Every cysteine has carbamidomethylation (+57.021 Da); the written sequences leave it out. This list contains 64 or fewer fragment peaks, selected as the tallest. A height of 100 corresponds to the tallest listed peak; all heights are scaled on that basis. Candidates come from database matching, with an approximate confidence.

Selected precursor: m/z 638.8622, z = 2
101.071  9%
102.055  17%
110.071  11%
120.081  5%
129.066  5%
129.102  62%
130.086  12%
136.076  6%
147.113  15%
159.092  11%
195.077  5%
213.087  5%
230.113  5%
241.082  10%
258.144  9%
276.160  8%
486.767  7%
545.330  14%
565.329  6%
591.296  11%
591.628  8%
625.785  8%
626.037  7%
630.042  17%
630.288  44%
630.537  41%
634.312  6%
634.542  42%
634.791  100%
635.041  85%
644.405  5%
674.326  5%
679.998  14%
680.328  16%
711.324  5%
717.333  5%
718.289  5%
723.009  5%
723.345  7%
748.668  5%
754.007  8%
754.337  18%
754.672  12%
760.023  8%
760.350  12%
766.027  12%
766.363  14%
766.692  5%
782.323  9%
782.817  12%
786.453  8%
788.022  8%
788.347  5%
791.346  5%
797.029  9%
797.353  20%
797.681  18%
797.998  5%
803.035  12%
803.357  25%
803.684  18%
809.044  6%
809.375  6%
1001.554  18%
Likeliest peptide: FKDEIVPVTTK (prob. 0.90)
Mods: none; Molecular formula: C59H97N13O18; Theoretical neutral mass: 1275.7075 Da; Explained intensity: 16%; Precursor neutral mass: 1275.710 Da
Peaks accounted for: 147.113 = y1; 545.330 = y5; 644.405 = y6; 1001.554 = y9; 565.329 = y10 2+; 129.102 = y1-H2O; 130.086 = y1-NH3; 102.055 = immonium E; 120.081 = immonium F

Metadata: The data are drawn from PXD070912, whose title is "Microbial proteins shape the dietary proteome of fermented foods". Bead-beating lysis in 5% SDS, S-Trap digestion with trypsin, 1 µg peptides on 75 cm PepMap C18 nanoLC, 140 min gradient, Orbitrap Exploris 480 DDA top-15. Conditions of this sample: material: tempeh; extract: SDS lysate, S-Trap tryptic peptides. Cleavage enzyme: trypsin. Peptides were fragmented with HCD and the spectra were recorded on Orbitrap Exploris 480.